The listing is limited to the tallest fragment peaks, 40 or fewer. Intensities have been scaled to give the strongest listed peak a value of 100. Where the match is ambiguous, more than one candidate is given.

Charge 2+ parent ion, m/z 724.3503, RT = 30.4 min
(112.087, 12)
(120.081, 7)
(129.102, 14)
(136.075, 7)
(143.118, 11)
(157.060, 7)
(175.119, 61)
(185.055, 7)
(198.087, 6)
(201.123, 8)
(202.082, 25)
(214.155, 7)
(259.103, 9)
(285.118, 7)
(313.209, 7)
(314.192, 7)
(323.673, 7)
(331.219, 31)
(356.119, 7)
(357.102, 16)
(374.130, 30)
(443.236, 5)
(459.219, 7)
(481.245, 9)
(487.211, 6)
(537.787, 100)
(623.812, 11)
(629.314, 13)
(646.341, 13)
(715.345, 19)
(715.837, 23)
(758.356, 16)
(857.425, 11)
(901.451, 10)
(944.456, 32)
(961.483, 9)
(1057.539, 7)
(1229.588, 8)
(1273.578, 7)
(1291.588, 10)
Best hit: SNGDISVEWERR
ID confidence: 99%
Lower-ranked matches: nothing close
Elemental formula: C60H94N20O22
Precursor error: +0.6 ppm
Explained intensity: 85%
Backbone bonds with an ion: 7 of 11
Neutral mass: 1446.686 Da
Order not fixed by the main ion series: S1-N2, S6-E8, W9-E10
Explained peaks: 175.119 (y1), 331.219 (y2), 646.341 (y4), 961.483 (y7), 481.245 (y7(2+)), 537.787 (y8(2+)), 623.812 (y10(2+)), 202.082 (b2), 259.103 (b3), 374.130 (b4), 487.211 (b5), 1273.578 (b11), 313.209 (y2-H2O), 314.192 (y2-NH3), 443.236 (y3-NH3), 629.314 (y4-NH3), 758.356 (y5-NH3), 857.425 (y6-NH3), 944.456 (y7-NH3), 1057.539 (y8-NH3), 1229.588 (y10-NH3), 185.055 (b2-NH3), 356.119 (b4-H2O), 357.102 (b4-NH3), 459.219 (a5), 715.345 (prec-H2O(2+)), 715.837 (prec-NH3(2+)), 201.123 (IS internal), 112.087 (immonium R-NH3)

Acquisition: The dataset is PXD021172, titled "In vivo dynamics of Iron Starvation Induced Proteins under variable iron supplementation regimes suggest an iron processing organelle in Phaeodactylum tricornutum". Species: Phaeodactylum tricornutum. Sample conditions: material: cells. The enzyme used for digestion was trypsin. Instrument for these spectra: Q Exactive Plus.